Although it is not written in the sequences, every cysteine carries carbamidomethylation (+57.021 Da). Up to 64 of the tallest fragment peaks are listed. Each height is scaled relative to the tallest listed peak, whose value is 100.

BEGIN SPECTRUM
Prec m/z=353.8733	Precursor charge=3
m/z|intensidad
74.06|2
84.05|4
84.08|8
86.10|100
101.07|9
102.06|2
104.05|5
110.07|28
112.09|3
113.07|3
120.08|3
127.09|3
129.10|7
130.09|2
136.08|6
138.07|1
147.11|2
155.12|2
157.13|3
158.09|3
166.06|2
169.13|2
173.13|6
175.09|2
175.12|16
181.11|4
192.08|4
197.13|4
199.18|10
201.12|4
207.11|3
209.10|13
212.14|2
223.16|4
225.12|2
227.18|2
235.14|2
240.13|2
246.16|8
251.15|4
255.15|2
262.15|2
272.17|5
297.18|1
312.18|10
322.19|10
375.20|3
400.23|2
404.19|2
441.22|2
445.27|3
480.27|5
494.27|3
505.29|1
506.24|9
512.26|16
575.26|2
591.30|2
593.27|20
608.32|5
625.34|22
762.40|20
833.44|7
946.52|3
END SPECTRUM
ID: LLAHLAEHR 99%
Formula: C47H78N16O12; Calculated mass: 1058.5985 Da; Error: -0.4 ppm; Protein: Aminodeoxyfutalosine deaminase (add2, A0ABY3YY86); Location: 255-263; Protein's organism: Streptomyces rimosus; Measured neutral mass: 1058.598 Da; Residues the ladder does not order: none
Matched peaks: {"175.12": "y1+", "312.18": "y2+", "441.22": "y3+", "512.26": "y4+", "625.34": "y5+", "762.40": "y6+", "833.44": "y7+", "946.52": "y8+", "227.18": "b2+", "158.09": "y1-NH3+", "608.32": "y5-NH3+", "199.18": "a2+", "181.11": "internal AH-CO", "209.10": "internal AH", "223.16": "internal HL-CO", "251.15": "internal HL", "322.19": "internal LAH", "84.05": "imm. E-H2O", "86.10": "imm. L/I", "102.06": "imm. E", "110.07": "imm. H", "112.09": "imm. R-NH3"}

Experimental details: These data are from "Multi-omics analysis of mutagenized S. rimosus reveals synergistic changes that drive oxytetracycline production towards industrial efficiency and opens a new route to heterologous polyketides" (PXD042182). The specimen is from Streptomyces rimosus subsp. rimosus. The sample: material: cells. Cleaved with trypsin. Instrument of acquisition: Q Exactive HF. These are deconvoluted peaks, so an ion of higher charge, the precursor included, can appear at its 1+ m/z.